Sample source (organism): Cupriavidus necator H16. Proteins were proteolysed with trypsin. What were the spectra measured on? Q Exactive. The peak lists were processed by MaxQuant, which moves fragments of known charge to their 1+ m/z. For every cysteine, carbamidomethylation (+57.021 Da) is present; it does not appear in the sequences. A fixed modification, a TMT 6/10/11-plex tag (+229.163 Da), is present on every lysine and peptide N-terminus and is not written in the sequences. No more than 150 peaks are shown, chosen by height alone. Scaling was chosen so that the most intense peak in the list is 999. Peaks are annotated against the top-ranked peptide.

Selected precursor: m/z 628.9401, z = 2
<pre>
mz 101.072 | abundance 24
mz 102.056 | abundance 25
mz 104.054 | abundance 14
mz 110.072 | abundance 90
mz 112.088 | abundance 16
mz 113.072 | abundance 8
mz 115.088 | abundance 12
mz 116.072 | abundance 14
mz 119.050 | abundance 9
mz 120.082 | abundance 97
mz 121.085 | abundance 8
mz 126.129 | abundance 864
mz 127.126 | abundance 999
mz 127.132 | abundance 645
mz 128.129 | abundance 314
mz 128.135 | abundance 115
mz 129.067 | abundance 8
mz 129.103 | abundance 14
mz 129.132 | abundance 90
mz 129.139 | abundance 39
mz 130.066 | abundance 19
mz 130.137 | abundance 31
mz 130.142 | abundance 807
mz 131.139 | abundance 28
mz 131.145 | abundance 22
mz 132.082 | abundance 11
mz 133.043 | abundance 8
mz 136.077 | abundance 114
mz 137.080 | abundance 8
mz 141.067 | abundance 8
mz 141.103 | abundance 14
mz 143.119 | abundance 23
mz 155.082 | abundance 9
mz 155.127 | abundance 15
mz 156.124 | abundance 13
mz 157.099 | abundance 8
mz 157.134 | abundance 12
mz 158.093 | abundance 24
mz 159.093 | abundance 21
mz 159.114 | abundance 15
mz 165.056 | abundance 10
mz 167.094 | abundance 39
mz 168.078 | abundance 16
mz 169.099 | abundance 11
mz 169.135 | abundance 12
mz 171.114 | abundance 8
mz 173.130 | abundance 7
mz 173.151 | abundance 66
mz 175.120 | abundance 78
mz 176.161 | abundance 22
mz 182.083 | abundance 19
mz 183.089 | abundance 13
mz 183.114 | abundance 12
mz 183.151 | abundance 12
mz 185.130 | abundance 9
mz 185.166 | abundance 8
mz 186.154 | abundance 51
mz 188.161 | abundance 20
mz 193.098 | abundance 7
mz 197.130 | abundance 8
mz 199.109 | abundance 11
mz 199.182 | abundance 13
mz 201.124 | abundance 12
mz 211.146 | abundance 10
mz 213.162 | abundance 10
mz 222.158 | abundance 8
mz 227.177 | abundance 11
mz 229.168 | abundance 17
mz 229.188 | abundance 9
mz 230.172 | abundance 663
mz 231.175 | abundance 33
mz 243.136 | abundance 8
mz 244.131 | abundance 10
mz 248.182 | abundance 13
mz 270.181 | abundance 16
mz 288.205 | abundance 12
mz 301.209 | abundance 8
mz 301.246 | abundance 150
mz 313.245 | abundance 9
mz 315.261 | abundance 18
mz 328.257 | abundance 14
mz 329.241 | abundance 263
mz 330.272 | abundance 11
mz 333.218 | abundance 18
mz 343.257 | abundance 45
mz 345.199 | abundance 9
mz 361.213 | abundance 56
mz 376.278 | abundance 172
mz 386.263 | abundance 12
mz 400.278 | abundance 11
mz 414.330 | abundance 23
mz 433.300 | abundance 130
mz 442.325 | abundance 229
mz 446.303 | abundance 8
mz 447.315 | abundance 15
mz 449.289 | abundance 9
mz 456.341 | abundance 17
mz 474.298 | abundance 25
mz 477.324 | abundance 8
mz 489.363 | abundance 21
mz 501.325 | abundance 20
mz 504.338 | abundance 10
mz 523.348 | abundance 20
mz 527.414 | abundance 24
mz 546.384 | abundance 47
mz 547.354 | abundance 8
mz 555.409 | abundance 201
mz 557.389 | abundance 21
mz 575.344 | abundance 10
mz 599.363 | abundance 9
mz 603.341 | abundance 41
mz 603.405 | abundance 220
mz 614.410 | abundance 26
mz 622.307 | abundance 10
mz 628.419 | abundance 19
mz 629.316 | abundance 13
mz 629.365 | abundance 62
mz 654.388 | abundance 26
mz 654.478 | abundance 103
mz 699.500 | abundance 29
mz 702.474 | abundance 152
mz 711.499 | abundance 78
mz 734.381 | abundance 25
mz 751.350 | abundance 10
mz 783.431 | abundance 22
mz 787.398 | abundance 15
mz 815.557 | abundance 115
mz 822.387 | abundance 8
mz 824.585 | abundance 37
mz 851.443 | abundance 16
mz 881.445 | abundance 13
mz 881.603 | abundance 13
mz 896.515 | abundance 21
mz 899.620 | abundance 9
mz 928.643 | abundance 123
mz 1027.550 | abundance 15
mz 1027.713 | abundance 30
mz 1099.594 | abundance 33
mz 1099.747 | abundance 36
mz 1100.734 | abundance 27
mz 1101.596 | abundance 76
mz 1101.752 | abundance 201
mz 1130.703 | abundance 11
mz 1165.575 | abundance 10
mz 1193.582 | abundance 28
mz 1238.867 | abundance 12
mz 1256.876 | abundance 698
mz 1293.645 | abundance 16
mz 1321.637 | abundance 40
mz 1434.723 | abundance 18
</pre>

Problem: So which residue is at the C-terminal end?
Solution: Lysine, written K.

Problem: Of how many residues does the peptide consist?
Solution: 8 residues.

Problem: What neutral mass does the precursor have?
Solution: (m/z − 1.00728) × 2 = 1255.866 Da.

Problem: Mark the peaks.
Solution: 376.278 (y1), 433.300 (y2), 546.384 (y3), 603.405 (y4), 702.474 (y5), 815.557 (y6), 928.643 (y7), 329.241 (b1), 442.325 (b2), 555.409 (b3), 654.478 (b4), 711.499 (b5), 824.585 (b6), 881.603 (b7), 301.246 (a1), 414.330 (a2), 527.414 (a3), 1256.876 (precursor), 270.181 (internal LVG), 230.172 (tag ion), 126.129 (tag reporter), 127.126 (tag reporter), 127.132 (tag reporter), 128.129 (tag reporter), 128.135 (tag reporter), 129.132 (tag reporter), 129.139 (tag reporter), 130.137 (tag reporter), 130.142 (tag reporter), 131.139 (tag reporter), 131.145 (tag reporter), 231.175 (tag ion M+1)

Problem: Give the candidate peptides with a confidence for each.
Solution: VLLVGLGK
Match probability: 90%
Not ruled out: VLLVGIGK (10%)
Mass alone cannot separate the I and L versions.

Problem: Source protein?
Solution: Probable cytosol aminopeptidase (pepA, Q0K7F5), residues 81 to 88.